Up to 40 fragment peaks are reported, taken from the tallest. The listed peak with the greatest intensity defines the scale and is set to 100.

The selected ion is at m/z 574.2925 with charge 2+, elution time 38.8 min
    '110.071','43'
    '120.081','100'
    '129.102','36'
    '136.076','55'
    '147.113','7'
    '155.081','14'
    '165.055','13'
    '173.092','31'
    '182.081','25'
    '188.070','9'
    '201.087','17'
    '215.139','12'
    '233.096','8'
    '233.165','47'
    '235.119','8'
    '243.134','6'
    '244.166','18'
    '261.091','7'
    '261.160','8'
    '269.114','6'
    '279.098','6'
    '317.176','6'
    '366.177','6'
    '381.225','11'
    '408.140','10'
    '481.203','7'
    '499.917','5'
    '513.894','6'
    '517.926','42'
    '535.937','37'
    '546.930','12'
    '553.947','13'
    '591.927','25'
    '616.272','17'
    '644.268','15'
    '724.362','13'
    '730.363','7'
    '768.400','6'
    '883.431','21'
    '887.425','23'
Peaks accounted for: {"y1": 147.113, "y2": 244.166, "y3": 381.225, "y6": 724.362, "y7": 887.425, "b2": 261.160, "y1-H2O": 129.102, "a2": 233.165, "int(HP)": 235.119, "int(YD)": 279.098, "int(EVH)": 366.177, "int(YDE)": 408.140, "int(DEVH)": 481.203, "imm H": 110.071, "imm F": 120.081, "imm Y": 136.076}
Ranking:
1) FLYDEVHPK 99%
Mods: none
Calculated monoisotopic mass: 1146.5710 Da
Precursor error: -0.4 ppm
Cleavages seen: 5 of 8
Taxon: Homo sapiens
Observed mass: 1146.570 Da
Order taken from the database: F1-L2, D4-V6

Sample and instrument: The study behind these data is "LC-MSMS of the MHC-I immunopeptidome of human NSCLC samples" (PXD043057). The material is from Homo sapiens. Experimental condition: material: lung tumor tissue; clinical group: non-small cell lung carcinoma; extract: MHC class I immunoprecipitation (W6/32), eluted peptides. The peptides were analyzed without enzymatic digestion. Spectrometer: orbitrap.